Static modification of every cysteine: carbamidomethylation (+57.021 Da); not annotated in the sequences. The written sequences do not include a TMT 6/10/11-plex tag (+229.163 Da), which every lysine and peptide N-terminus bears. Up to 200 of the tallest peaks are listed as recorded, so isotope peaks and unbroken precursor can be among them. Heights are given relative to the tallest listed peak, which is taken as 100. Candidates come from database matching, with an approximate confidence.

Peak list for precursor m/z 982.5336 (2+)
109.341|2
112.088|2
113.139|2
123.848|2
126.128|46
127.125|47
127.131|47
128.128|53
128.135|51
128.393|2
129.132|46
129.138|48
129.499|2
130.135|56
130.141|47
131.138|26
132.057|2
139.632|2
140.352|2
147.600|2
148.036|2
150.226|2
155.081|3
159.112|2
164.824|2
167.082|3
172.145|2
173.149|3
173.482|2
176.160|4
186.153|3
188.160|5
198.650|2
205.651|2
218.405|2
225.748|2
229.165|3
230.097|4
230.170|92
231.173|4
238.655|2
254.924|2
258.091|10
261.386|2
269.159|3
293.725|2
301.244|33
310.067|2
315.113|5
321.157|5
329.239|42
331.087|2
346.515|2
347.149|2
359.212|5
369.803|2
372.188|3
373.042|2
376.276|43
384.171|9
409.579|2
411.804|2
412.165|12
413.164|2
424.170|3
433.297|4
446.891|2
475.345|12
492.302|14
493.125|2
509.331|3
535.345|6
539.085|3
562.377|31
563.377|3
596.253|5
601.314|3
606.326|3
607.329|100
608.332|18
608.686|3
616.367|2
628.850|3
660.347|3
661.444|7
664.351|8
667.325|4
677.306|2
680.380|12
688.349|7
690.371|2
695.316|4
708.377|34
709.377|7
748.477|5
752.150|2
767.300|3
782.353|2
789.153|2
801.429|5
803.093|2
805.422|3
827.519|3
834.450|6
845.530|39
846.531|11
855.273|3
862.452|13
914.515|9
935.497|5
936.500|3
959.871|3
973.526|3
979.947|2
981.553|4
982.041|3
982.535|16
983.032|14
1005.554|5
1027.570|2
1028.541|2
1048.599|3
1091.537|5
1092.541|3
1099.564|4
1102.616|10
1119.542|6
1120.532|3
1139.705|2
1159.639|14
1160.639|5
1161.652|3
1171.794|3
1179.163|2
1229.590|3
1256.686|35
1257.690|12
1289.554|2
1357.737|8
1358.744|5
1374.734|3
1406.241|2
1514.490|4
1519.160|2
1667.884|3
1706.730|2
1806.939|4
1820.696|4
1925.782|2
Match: VYDTPGPCPSVSVK (0.99)
Theoretical neutral mass: 1963.0490 Da | Bond coverage: 13 of 13 | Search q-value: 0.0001 | From protein: Titin (Ttn, A2ASS6) | Organism: Mus musculus | Stretches of unproven order: none
Marked peaks: b3 = 607.329, tag ion = 230.170, reporter ion = 130.135, reporter ion = 128.128, reporter ion = 128.135, reporter ion = 129.138, reporter ion = 130.141, reporter ion = 127.125, reporter ion = 127.131, reporter ion = 129.132, reporter ion = 126.128, y1 = 376.276, b1 = 329.239, y6 = 845.530, y10 = 1256.686, b4 = 708.377, a1 = 301.244, y3 = 562.377, reporter ion = 131.138, b3 isotope = 608.332, prec++ = 982.535, prec++ isotope = 983.032, b2 = 492.302, y9 = 1159.639, b6 = 862.452, int(PGPC) = 412.165, y2 = 475.345, y10 isotope = 1257.690, a4 = 680.380, y6 isotope = 846.531, int(PC) = 258.091, y8 = 1102.616, y11 = 1357.737, b4 isotope = 709.377, y4 = 661.444, b8 = 1119.542, a6 = 834.450, y9 isotope = 1160.639, y7 = 1005.554, int(PGPCPS) = 596.253, a8 = 1091.537, y5 = 748.477, int(GPC) = 315.113, y11 isotope = 1358.744, tag ion isotope = 231.173, int(PC-CO) = 230.097, y3 isotope = 563.377, int(PG) = 155.081, prec-H2O++ = 973.526, b8 isotope = 1120.532, y10++ = 628.850, a8 isotope = 1092.541, y6-H2O = 827.519, y9 2nd isotope = 1161.652, int(PGPC) isotope = 413.164, b4-H2O = 690.371

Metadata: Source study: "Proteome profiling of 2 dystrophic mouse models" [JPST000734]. Derived from Mus musculus. Muscle cryosections lysed in SDS, filter-aided digestion with trypsin, TMT10plex labelling, IPG-IEF pH 3.7-4.9 peptide fractionation; nanoLC C18 with DMSO/formic acid gradient, Q Exactive data-dependent top-5 HCD. Digestion protease: trypsin. The mass spectrometer used was Q Exactive, with HCD as the fragmentation method.